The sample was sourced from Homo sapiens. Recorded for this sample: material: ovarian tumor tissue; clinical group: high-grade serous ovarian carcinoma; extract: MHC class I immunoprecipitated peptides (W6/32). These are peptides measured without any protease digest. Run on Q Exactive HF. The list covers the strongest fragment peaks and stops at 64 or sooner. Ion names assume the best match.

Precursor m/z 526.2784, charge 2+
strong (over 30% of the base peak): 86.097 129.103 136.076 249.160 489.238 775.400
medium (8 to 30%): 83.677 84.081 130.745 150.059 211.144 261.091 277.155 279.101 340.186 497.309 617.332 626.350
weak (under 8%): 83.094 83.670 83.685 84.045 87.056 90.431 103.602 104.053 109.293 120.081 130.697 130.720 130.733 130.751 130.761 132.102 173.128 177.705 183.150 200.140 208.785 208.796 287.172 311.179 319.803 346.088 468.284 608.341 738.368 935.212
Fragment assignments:
* 150.059 = y1 +M
* 279.101 = y2 +E
* 489.238 = y4 +PL
* 617.332 = y5 +K
* 775.400 = y7 +SA
* 277.155 = b2 +YI
* 261.091 = y2-H2O
* 249.160 = a2
* 183.150 = PL-CO internal
* 200.140 = AK internal
* 211.144 = PL internal
* 287.172 = SAK internal
* 340.186 = PLE internal
* 468.284 = KPLE internal
* 84.045 = imm(E-H2O)
* 84.081 = imm(K-NH3)
* 86.097 = imm(L/I)
* 104.053 = imm(M)
* 136.076 = imm(Y)
Best candidate: YISAKPLEM
Estimated confidence: 99%
Close rivals: nothing close
Modifications: none
Mass error: +0.3 ppm
Intensity explained: 77%
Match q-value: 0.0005
Protein: StAR-related lipid transfer protein 7, mitochondrial (STARD7, Q9NQZ5)
Protein positions: 335-343
Taxon: Homo sapiens
Neutral mass: 1050.542 Da
Stretches of unproven order: Y1-I2, S3-A4, P6-L7